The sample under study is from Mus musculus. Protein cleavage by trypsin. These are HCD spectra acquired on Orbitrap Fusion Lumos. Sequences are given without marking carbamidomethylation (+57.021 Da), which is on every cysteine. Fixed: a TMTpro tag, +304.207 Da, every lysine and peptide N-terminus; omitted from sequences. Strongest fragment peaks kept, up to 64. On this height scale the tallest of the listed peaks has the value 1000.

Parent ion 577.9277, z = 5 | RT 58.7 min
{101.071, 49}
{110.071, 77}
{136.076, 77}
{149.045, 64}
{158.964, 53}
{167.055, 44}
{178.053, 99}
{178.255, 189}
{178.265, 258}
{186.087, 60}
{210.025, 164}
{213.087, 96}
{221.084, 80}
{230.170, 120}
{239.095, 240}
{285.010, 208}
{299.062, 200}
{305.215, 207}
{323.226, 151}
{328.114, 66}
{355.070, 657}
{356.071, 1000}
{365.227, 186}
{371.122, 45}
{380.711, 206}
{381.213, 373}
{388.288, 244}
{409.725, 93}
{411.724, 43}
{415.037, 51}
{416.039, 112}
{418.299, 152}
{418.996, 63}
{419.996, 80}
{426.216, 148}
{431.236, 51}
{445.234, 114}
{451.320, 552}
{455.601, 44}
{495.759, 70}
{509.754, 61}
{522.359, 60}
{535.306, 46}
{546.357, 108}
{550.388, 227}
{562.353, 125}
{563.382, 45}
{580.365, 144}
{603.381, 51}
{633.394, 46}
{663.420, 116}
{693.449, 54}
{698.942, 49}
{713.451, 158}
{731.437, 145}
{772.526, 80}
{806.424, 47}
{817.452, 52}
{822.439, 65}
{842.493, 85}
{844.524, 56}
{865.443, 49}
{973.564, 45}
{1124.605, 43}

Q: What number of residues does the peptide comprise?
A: 18 residues.

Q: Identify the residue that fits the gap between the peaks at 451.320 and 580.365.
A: Peak-to-peak difference 129.045; matches glutamate (E), residue mass 129.043.

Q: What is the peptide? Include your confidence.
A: {"LQGQLEQGDDTAAEKLEK": "very strong"}

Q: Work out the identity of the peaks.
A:
451.320: y1
305.215: whole tag
418.299: b1
731.437: b4
580.365: y2
562.353: y2-H2O
663.420: y6 2+
546.357: b2
844.524: b5
693.449: y3
603.381: b3
698.942: y7 2+
101.071: immonium Q
973.564: b6
563.382: y4 2+

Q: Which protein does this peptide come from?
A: ATP-binding cassette sub-family F member 1 (Abcf1, Q6P542), residues 389 to 406.